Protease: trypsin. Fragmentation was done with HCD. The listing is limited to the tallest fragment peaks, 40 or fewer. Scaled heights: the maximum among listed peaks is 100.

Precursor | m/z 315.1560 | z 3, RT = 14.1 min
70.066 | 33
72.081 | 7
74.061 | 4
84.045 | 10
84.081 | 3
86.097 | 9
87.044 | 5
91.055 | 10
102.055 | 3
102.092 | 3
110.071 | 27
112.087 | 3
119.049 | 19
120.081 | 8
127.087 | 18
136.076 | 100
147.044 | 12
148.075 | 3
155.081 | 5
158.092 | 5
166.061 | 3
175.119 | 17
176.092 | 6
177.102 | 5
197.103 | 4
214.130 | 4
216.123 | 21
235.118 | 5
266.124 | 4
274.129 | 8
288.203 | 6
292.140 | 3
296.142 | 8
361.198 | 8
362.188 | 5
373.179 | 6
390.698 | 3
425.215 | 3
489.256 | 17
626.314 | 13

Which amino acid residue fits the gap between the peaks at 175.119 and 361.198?
The match is tryptophan (W): gap 186.079, residue mass 186.079.

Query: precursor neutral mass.
Using (m/z − 1.00728) × 3, the mass is 942.446 Da.

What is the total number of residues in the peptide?
It contains 7 residues.

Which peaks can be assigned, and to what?
70.066 -> Imm-P; 84.045 -> Imm-Q-NH3; 110.071 -> Imm-H; 112.087 -> Imm-R-NH3; 127.087 -> internal GP-CO; 136.076 -> Imm-Y; 155.081 -> internal GP; 158.092 -> y1-NH3; 175.119 -> y1; 235.118 -> internal PH; 266.124 -> internal HQ; 292.140 -> internal GPH; 361.198 -> y2; 362.188 -> y5^2+; 390.698 -> y6^2+; 489.256 -> y3; 626.314 -> y4

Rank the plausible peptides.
{"YGPHQWR": 0.99}

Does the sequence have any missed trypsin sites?
It has none.

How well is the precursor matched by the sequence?
m/z (calc) = 315.1560; error = +0.1 ppm.

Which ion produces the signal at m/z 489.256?
Peak m/z 489.256 -> y3: the last 3 residues (QWR), charge 1+.

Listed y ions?
y1, y2, y3, y4, y5 and y6.